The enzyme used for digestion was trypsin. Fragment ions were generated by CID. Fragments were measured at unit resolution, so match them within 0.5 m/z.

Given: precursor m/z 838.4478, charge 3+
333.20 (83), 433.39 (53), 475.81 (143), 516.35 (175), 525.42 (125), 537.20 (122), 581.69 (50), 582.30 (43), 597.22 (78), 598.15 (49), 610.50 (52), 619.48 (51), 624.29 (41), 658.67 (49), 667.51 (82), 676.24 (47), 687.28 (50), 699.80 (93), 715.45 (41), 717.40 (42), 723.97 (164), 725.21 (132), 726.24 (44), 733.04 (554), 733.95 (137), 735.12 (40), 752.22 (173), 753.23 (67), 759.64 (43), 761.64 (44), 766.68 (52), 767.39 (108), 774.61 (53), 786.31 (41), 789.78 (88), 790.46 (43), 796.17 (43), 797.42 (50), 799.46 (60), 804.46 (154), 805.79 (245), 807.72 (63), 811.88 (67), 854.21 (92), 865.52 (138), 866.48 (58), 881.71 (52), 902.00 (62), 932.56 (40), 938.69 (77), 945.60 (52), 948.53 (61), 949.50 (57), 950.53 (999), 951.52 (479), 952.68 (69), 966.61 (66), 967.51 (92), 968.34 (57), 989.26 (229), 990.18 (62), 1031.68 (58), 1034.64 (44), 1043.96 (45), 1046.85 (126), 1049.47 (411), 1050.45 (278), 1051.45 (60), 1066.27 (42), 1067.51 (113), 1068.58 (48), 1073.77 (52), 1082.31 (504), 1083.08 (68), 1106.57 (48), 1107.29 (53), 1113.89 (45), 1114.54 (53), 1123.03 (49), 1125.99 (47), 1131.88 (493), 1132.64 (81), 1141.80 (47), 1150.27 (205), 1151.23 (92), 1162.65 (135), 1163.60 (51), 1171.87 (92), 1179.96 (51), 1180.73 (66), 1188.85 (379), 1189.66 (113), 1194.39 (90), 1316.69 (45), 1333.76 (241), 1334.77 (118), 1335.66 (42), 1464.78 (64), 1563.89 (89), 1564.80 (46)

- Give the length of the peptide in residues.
  Peptide length = 23 residues.

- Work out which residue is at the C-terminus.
  Lysine, i.e. K.

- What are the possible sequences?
  HNVADSQITTIGNLVPQKTYSVK
P(correct): 99%
Next best: n/a

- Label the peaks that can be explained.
  333.20 -> y3; 597.22 -> y5; 950.53 -> y8; 475.81 -> y8(2+); 1049.47 -> y9; 1162.65 -> y10; 1333.76 -> y12; 774.61 -> y14(2+); 881.71 -> y16(2+); 945.60 -> y17(2+); 989.26 -> y18(2+); 1046.85 -> y19(2+); 1082.31 -> y20(2+); 1131.88 -> y21(2+); 1188.85 -> y22(2+); 537.20 -> b5; 624.29 -> b6; 752.22 -> b7; 865.52 -> b8; 966.61 -> b9; 1067.51 -> b10; 619.48 -> b12(2+); 1464.78 -> b14; 733.04 -> b14(2+); 1563.89 -> b15; 789.78 -> b22(3+); 932.56 -> y8-H2O; 525.42 -> y9(2+) or b10-H2O(2+); 667.51 -> y12(2+) or b13-H2O(2+); 723.97 -> y13(2+) or b14-H2O(2+); 753.23 -> b7+i; 866.48 -> b8+i; 951.52 -> y8+i; 1068.58 -> b10+i; 1163.60 -> y10+i; 1334.77 -> y12+i; 1564.80 -> b15+i

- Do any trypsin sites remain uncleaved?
  1, after K18.